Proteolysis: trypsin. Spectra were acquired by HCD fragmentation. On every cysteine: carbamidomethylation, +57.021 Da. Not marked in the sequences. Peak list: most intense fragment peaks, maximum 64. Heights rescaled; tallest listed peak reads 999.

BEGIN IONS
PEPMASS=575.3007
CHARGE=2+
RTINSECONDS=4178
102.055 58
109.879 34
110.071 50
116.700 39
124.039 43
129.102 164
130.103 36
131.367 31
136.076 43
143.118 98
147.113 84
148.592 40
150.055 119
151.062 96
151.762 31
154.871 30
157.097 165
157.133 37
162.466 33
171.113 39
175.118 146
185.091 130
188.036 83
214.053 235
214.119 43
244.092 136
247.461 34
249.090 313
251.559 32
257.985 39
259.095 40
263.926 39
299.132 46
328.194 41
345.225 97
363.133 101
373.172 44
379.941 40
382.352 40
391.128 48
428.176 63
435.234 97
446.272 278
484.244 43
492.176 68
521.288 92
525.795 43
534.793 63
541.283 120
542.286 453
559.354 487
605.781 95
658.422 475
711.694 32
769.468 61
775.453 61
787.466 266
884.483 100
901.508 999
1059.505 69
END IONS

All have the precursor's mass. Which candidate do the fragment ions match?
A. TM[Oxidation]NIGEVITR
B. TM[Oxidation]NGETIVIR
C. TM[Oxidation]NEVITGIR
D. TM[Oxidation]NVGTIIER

C, sequence TM[Oxidation]NEVITGIR. Counting the matched b and y ions gives 5 for A, 5 for B, 10 for C and 5 for D.

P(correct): 99%
Peak labels: 102.06 E immonium | 143.12 int(GI-CO) | 171.11 int(GI) | 175.12 y1+ | 185.09 b2-CH4SO+ | 244.09 int(NE) | 249.09 b2+ | 299.13 b3-CH4SO+ | 328.19 y3-NH3+ | 345.23 y3+ | 363.13 b3+ | 391.13 int(M[Oxidation]NE) | 428.18 b4-CH4SO+ | 446.27 y4+ | 492.18 b4+ | 559.35 y5+ | 658.42 y6+ | 787.47 y7+ | 884.48 y8-NH3+ | 901.51 y8+